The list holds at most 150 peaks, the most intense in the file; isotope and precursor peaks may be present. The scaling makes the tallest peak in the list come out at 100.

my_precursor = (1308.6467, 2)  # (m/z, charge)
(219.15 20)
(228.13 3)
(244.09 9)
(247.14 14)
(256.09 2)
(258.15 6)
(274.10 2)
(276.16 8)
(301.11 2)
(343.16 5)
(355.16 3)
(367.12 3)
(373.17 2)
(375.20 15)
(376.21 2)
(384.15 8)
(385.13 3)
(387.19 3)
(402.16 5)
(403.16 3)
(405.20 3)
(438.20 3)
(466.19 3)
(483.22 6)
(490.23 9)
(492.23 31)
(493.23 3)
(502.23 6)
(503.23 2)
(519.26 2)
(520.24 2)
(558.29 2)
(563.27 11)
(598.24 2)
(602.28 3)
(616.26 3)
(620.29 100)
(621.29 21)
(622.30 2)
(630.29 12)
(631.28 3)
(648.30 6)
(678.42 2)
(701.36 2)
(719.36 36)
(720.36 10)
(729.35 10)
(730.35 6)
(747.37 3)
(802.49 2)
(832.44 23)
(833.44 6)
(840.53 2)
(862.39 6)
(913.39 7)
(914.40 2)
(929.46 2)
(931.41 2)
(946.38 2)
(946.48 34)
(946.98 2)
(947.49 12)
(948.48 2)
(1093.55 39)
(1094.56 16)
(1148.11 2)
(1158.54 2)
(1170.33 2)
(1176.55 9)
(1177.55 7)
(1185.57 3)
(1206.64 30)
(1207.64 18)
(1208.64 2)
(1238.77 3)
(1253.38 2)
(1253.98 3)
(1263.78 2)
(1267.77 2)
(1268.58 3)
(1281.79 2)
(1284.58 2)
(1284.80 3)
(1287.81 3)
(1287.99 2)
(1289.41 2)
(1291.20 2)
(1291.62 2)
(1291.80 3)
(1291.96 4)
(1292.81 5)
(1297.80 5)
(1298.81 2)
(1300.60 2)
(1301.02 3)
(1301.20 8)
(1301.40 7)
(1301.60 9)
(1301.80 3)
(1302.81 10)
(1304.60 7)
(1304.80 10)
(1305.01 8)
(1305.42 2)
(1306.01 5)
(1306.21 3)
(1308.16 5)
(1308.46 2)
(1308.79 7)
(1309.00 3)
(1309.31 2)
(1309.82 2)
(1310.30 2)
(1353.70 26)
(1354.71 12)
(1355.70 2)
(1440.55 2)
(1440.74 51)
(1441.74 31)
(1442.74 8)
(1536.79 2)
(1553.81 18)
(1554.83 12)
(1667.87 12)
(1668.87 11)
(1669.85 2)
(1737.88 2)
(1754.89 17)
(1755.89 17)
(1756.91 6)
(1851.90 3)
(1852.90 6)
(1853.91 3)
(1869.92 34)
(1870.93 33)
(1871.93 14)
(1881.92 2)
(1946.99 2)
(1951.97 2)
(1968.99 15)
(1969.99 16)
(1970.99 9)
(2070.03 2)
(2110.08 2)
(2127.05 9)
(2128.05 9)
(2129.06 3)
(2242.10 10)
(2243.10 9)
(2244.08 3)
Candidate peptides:
1. FVQDGTVDSNLSFLFNLVGASEEK	high
Elemental formula: C117H178N28O40; Calculated mass: 2615.2755 Da; Bond coverage: 21 of 23; Protein match: Slr1506 protein (slr1506, P73946); Residues: 99-122; Taxon: Synechocystis sp.; Precursor neutral mass: 2615.279 Da
Peak identities:
mz,ion
219.15,a2
228.13,VQ internal
244.09,QD internal
247.14,b2
256.09,DGT-H2O internal
258.15,y2-H2O
274.10,DGT internal
276.16,y2
301.11,QDG internal
343.16,VQD internal
373.17,DGTV internal
375.20,b3
376.21,b3 M+1
387.19,y3-H2O
402.16,QDGT internal
405.20,y3
490.23,b4
492.23,y4
493.23,y4 M+1
563.27,y5
602.28,y6-H2O
620.29,y6
621.29,y6 M+1
622.30,y6 M+2
630.29,b6-H2O
648.30,b6
719.36,y7
720.36,y7 M+1
729.35,b7-H2O
730.35,b7-H2O M+1
747.37,b7
832.44,y8
833.44,y8 M+1
862.39,b8
929.46,y9-NH3
931.41,b9-H2O
946.48,y9
947.49,y9 M+1
1093.55,y10
1094.56,y10 M+1
1158.54,b11-H2O
1176.55,b11
1177.55,b11 M+1
1185.57,y22++
1206.64,y11
1207.64,y11 M+1
1208.64,y11 M+2
1353.70,y12
1354.71,y12 M+1
1440.74,y13
1441.74,y13 M+1
1442.74,y13 M+2
1536.79,y14-NH3
1553.81,y14
1554.83,y14 M+1
1667.87,y15
1668.87,y15 M+1
1737.88,y16-NH3
1754.89,y16
1755.89,y16 M+1
1851.90,y17-H2O
1852.90,y17-NH3
1853.91,y17-NH3 M+1
1869.92,y17
1870.93,y17 M+1
1871.93,y17 M+2
1951.97,y18-NH3
1968.99,y18
1969.99,y18 M+1
1970.99,y18 M+2
2070.03,y19
2127.05,y20
2128.05,y20 M+1
2129.06,y20 M+2
2242.10,y21
2243.10,y21 M+1

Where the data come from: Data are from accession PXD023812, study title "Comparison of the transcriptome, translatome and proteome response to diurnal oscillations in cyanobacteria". The sample originates from Synechocystis sp. PCC 6803 substr. GT-I. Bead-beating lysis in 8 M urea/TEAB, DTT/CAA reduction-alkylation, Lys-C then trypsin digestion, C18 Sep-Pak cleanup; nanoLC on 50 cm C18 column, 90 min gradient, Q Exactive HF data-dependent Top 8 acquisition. The sample: strain: PCC 6803 substrain GT-I; material: cells; medium: BG-11; setting: turbidostat photobioreactor, artificial day-night light regime, 7% CO2. Proteins were subjected to digestion with trypsin. Note that the data were acquired on Q Exactive HF with HCD fragmentation.